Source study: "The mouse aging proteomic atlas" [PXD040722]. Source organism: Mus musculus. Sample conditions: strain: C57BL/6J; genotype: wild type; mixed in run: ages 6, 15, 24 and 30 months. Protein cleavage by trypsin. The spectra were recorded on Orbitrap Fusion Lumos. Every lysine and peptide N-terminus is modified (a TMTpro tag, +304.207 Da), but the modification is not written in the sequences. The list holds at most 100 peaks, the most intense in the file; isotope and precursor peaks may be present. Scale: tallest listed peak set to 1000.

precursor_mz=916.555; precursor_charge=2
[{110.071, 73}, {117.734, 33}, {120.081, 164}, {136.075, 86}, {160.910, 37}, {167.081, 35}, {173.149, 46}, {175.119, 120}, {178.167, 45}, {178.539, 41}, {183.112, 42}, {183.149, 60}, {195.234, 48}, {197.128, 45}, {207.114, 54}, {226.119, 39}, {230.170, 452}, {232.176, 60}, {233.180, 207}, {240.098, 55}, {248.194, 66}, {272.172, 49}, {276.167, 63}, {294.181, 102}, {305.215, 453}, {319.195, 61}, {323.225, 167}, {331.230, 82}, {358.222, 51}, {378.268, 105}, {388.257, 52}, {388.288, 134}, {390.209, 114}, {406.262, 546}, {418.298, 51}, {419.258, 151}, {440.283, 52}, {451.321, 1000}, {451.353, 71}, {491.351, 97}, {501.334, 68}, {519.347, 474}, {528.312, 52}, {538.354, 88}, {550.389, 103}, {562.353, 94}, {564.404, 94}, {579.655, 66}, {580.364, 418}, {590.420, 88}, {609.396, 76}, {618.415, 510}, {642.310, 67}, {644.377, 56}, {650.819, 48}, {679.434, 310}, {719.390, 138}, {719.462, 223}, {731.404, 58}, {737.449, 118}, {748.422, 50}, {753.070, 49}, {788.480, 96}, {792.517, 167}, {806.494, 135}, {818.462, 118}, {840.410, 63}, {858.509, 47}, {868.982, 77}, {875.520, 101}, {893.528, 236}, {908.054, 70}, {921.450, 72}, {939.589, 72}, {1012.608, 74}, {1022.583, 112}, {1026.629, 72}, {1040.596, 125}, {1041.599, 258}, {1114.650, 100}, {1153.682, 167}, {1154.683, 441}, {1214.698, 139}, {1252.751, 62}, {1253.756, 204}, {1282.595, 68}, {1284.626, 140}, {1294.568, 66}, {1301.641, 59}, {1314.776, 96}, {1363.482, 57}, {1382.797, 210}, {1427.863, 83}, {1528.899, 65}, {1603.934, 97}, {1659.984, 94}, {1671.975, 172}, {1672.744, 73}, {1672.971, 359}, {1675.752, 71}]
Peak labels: 451.321 (y1) | 580.364 (y2) | 679.434 (y3) | 792.517 (y4) | 939.589 (y5) | 1214.698 (y8) | 406.262 (b1) | 519.347 (b2) | 618.415 (b3) | 719.462 (b4) | 806.494 (b5) | 893.528 (b6) | 1040.596 (b7) | 1153.682 (b8) | 1252.751 (b9) | 562.353 (y2-H2O) | 501.334 (b2-H2O) | 788.480 (b5-H2O) | 875.520 (b6-H2O) | 1022.583 (b7-H2O) | 378.268 (a1) | 491.351 (a2) | 590.420 (a3) | 1012.608 (a7) | 120.081 (immonium F) | 305.215 (tag ion)
Top candidate: TLVTSSFLVEK - firm
Elemental formula: C72[13C]14H144N14[15N]4O24
Theoretical neutral mass: 1831.0952 Da
Explained intensity: 46%
Cleavages seen: 10 of 10
Species: Mus musculus